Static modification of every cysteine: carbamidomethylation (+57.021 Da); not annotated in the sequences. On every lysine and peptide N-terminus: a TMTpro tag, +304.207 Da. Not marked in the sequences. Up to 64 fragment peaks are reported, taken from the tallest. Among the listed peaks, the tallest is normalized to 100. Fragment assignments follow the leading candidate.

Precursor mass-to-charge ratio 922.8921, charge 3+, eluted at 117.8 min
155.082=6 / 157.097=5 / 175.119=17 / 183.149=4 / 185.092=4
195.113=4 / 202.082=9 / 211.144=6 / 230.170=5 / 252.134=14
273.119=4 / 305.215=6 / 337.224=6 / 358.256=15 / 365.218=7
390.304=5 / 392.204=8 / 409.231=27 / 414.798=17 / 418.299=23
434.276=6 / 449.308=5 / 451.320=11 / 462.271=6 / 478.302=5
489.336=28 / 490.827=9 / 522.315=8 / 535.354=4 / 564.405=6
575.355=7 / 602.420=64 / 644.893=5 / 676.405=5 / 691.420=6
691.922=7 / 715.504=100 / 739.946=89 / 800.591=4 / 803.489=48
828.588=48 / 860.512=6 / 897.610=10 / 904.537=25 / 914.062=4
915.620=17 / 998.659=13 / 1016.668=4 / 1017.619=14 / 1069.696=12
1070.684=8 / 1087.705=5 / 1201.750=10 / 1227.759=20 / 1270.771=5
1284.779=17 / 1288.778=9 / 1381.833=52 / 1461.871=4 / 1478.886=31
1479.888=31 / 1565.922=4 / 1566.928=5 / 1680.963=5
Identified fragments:
- y1 +R, 175.119
- y3 +PH, 409.231
- y4 +L, 522.315
- y7 +PAL, 803.489
- y8 +T, 904.537
- y9 +L, 1017.619
- y11 +PL, 1227.759
- y12 +G, 1284.779
- y13 +P, 1381.833
- y13 2+, 691.420
- y14 +P, 1478.886
- y14 2+, 739.946
- y15 +S, 1565.922
- b1 +L, 418.299
- b2 +A, 489.336
- b3 +L, 602.420
- b4 +L, 715.504
- b5 +L, 828.588
- b6 +S, 915.620
- b7 +T, 1016.668
- b8 +A, 1087.705
- b9 +N, 1201.750
- b10 +S, 1288.778
- y3-NH3, 392.204
- y14-NH3, 1461.871
- b6-H2O, 897.610
- b7-H2O, 998.659
- b8-H2O, 1069.696
- b10-H2O, 1270.771
- a1, 390.304
- a5, 800.591
- int. PG, 155.082
- int. SP-CO, 157.097
- int. PL-CO, 183.149
- int. SP, 185.092
- int. PP, 195.113
- int. NS, 202.082
- int. PL, 211.144
- int. PPG, 252.134
- int. ANS, 273.119
- int. PGPL, 365.218
- int. PPGPL, 462.271
- int. PGPLL, 478.302
- int. PPGPLL, 575.355
- intact tag, 305.215
- y13 2+ isotope, 691.922
- y14 isotope, 1479.888
- y15 isotope, 1566.928
Ranked matches: {"LALLLSTANSPPGPLLTPALLPHR": "99%"}
PTMs: only the fixed ones
Explained intensity: 88%
Backbone bonds with an ion: 19 of 23
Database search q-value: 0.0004
Source protein: Vezatin (VEZT, Q9HBM0)
Protein positions: 349-372
Species: Homo sapiens
Stretches of unproven order: P14-L15, P18-L20, P22-H23

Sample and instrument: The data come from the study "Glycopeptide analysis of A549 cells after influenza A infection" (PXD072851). Sample conditions: organism: Homo sapiens; influenza A virus; strain: A549; material: cells; fraction: F13. Protease used: trypsin. Fragmentation used: HCD.